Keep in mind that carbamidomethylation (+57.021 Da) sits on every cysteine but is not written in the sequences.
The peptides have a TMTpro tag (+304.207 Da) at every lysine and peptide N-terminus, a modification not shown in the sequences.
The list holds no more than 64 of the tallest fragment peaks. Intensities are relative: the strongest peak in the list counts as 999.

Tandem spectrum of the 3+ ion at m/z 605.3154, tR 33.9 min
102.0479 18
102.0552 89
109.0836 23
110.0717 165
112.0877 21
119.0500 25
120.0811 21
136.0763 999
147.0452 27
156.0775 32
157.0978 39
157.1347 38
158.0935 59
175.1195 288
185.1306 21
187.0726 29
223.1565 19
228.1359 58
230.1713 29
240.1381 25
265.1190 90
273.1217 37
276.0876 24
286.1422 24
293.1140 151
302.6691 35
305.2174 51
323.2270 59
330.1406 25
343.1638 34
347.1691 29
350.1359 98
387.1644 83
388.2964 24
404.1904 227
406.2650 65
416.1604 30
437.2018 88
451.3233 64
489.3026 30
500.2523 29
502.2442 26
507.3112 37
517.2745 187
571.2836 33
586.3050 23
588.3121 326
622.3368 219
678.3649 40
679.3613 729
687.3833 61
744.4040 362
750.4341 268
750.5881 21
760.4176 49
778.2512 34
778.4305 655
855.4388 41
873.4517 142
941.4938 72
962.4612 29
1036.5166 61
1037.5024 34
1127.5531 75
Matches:
* TTDGVYEGVAIGGDR (high)
Modifications: only the fixed ones
Molecular formula: C71[13C]7H125N19[15N]2O28
Theoretical neutral mass: 1812.9178 Da
Precursor error: +3.6 ppm
Matched intensity: 87%
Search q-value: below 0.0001
Protein: ATP-citrate synthase (Acly, Q91V92)
Species: Mus musculus
Stretches of unproven order: G13-D14
Marked peaks: 175.1195: y1, 347.1691: y3, 404.1904: y4, 517.2745: y5, 588.3121: y6, 687.3833: y7, 744.4040: y8, 873.4517: y9, 1036.5166: y10, 406.2650: b1, 507.3112: b2, 622.3368: b3, 679.3613: b4, 778.4305: b5, 941.4938: b6, 1127.5531: b8, 158.0935: y1-17, 273.1217: y2-17, 330.1406: y3-17, 387.1644: y4-17, 500.2523: y5-17, 571.2836: y6-17, 855.4388: y9-18, 489.3026: b2-18, 760.4176: b5-18, 750.4341: a5, 157.0978: GV internal, 157.1347: AI-28 internal, 185.1306: AI internal, 187.0726: EG internal, 228.1359: GVA internal, 265.1190: YE-28 internal, 286.1422: EGV internal, 293.1140: YE internal, 343.1638: IGGD internal, 350.1359: YEG internal, 102.0552: imm(E), 112.0877: imm(R-17), 136.0763: imm(Y), 305.2174: tag ion

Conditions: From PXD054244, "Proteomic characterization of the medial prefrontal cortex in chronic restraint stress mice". The sample analysed here came from Mus musculus. Conditions of this sample: material: medial prefrontal cortex. Digestion was done with trypsin. The instrument was Orbitrap Fusion Lumos.